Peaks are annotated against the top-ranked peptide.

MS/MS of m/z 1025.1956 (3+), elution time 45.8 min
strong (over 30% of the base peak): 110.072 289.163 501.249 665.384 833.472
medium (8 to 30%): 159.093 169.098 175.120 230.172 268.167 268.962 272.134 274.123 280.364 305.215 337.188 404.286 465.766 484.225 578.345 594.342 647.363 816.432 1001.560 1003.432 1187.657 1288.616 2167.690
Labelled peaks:
110.072: Imm-H
159.093: Imm-W
169.098: internal PA
175.120: y1
268.167: internal PAV
272.134: y2-NH3
289.163: y2
305.215: tag ion
337.188: internal PAPA
404.286: b1
501.249: y4
578.345: b3
647.363: b4-H2O
665.384: b4
816.432: y7
833.472: b6
1001.560: b8
1187.657: b10
Leading candidate: (+304.21)-VSSSPAPAVSWLYHNEEVTTIPDNR 90%
PTMs: a TMTpro tag on the N-terminus
Chemical formula: C130[13C]7H210N34[15N]2O44
Calculated monoisotopic mass: 3072.5477 Da
Error: +5.6 ppm
Cleavages seen: 10 of 24
Protein match: Neural cell adhesion molecule 2 (Ncam2, O35136)
Taxon: Mus musculus
Observed mass: 3072.565 Da
Order not shown by the fragments: P5-A6, P7-A8, V9-S10, W11-V18, T19-I21, P22-D23

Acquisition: Origin (species): Mus musculus. Conditions of this sample: material: medial prefrontal cortex. Protease: trypsin. Acquisition was done on Orbitrap Fusion Lumos.